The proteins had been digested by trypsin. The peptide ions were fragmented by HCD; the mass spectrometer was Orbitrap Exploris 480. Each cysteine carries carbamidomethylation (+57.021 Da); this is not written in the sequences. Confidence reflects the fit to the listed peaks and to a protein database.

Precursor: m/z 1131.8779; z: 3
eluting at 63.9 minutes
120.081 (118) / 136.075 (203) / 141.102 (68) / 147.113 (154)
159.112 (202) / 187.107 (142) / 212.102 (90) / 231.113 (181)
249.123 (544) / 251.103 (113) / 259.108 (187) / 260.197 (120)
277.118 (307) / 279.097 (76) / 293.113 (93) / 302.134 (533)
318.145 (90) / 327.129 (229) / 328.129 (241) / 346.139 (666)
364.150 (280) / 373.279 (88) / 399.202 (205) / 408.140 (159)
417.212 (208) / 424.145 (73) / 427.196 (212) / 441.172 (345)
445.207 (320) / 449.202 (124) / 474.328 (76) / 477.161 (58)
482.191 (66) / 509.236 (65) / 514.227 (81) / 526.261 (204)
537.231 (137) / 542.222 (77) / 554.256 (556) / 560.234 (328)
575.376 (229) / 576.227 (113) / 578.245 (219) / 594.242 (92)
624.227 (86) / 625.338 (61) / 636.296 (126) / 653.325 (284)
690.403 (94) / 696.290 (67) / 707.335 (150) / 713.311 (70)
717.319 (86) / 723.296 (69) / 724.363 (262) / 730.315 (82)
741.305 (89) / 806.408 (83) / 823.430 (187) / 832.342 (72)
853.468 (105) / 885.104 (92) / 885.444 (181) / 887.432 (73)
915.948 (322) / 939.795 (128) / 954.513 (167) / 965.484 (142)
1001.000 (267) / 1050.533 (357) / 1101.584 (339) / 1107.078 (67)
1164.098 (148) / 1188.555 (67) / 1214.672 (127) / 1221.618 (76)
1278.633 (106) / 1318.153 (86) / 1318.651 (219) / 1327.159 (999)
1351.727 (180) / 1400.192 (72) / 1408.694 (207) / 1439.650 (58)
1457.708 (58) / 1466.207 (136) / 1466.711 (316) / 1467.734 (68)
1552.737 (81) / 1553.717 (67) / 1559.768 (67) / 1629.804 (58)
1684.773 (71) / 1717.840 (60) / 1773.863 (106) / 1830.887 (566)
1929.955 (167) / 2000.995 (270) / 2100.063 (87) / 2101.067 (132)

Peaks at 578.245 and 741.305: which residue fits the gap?
The residue mass of tyrosine (Y) is 163.063, which matches the gap of 163.060.

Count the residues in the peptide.
Number of residues: 30.

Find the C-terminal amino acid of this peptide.
K, lysine.

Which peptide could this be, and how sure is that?
EFSVDYPNDNIVAVGGSYDHIFTYDTTLIK, firm, 99%

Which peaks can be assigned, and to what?
imm. F = 120.081, imm. Y = 136.075, y1 = 147.113, internal-SV-CO = 159.112, internal-SV = 187.107, internal-PN = 212.102, a2 = 249.123, internal-SY = 251.103, b2-H2O = 259.108, y2 = 260.197, b2 = 277.118, internal-DY = 279.097, internal-SVD = 302.134, internal-PND = 327.129, b3-H2O = 346.139, b3 = 364.150, y3 = 373.279, internal-PNDN = 441.172, b4-H2O = 445.207, internal-FSVD = 449.202, y4 = 474.328, internal-PNDNI = 554.256, b5-H2O = 560.234, y5 = 575.376, b5 = 578.245, internal-PNDNIV = 653.325, y6 = 690.403, a6 = 713.311, b6-H2O = 723.296, b6 = 741.305, y13-H2O++ = 806.408, y7 = 853.468, y15++ = 887.432, y16++ = 915.948, y8 = 954.513, y17++ = 965.484, y18++ = 1001.000, y19++ = 1050.533, y9 = 1101.584, y20++ = 1107.078, y21++ = 1164.098, y10 = 1214.672, y22++ = 1221.618, y23++ = 1278.633, y24-H2O++ = 1318.153, y24-NH3++ = 1318.651, y24++ = 1327.159, y11 = 1351.727, y25++ = 1408.694, y26++ = 1466.207, y26++ M+1 = 1466.711, y13 = 1629.804, y15 = 1773.863, y16 = 1830.887, y17 = 1929.955, y18 = 2000.995, y19 = 2100.063, y19 M+1 = 2101.067

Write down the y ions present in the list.
y1, y2, y3, y4, y5, y6, y7, y8, y9, y10, y11, y13, y15, y16, y17, y18, y19, y20, y21, y22, y23, y24, y25 and y26.